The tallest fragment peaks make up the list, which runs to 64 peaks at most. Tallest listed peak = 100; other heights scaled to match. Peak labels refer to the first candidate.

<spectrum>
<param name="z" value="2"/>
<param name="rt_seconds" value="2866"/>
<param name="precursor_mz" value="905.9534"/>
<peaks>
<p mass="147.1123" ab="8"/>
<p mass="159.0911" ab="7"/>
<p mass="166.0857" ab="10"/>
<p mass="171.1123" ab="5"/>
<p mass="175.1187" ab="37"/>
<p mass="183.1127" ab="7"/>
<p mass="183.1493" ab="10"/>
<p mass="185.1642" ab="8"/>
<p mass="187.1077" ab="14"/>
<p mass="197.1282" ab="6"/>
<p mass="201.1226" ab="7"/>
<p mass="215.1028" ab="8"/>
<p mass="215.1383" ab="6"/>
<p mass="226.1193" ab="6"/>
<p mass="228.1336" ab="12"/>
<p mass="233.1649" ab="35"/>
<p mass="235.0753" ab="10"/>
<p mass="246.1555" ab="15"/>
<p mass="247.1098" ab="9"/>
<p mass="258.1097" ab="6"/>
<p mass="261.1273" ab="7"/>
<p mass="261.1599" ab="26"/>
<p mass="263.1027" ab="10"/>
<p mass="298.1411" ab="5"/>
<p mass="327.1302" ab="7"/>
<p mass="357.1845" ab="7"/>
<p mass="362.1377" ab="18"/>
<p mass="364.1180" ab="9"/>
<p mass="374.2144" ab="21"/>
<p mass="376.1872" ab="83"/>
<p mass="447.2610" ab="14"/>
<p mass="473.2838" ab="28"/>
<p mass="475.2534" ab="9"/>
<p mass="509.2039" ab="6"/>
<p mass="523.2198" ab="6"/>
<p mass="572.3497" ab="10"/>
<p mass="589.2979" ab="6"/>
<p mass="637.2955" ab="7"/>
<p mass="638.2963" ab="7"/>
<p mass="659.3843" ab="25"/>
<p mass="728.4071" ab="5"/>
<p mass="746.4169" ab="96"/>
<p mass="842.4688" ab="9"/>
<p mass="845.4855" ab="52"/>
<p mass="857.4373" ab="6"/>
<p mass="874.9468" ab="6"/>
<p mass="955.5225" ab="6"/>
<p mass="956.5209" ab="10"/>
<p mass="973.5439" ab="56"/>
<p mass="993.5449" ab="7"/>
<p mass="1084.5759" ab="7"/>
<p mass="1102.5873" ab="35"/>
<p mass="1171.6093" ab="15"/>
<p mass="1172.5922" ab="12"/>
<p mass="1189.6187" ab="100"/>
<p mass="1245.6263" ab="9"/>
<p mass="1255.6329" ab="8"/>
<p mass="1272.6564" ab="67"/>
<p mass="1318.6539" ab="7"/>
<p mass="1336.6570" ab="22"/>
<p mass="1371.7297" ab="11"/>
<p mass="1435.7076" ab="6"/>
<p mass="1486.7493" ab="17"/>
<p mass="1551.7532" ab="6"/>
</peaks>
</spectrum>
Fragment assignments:
175.12: y(1)
246.16: y(2)
374.21: y(3)
473.28: y(4)
572.35: y(5)
659.38: y(6)
746.42: y(7)
845.49: y(8)
973.54: y(9)
1102.59: y(10)
1189.62: y(11)
1336.66: y(12)
261.16: b(2)
376.19: b(3)
475.25: b(4)
357.18: y(3)-NH3
728.41: y(7)-H2O
956.52: y(9)-NH3
1084.58: y(10)-H2O
1171.61: y(11)-H2O
1172.59: y(11)-NH3
1272.66: y(12)-CH4SO
1318.65: y(12)-H2O
1371.73: y(13)-CH4SO
1486.75: y(14)-CH4SO
233.16: a(2)
447.26: a(4)
187.11: int. VS
215.10: int. DV
228.13: int. QV
235.08: int. M(+15.99)S
247.11: int. VM(+15.99)
258.11: int. EQ
263.10: int. FD
362.14: int. DVM(+15.99)
364.12: int. M(+15.99)SE
509.20: int. FDVM(+15.99)
Sequences that fit:
  LFDVM(+15.99)SEQVSSVVQAR: 99%
Modified residues: oxidation on M5; Molecular formula: C77H127N21O27S; Calculated monoisotopic mass: 1809.8931 Da; Error: -0.5 ppm; Measured neutral mass: 1809.892 Da; Order taken from the database: L1-F2

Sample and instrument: Protease for the digest: trypsin. Measurements were performed with Orbitrap Fusion Lumos as the instrument.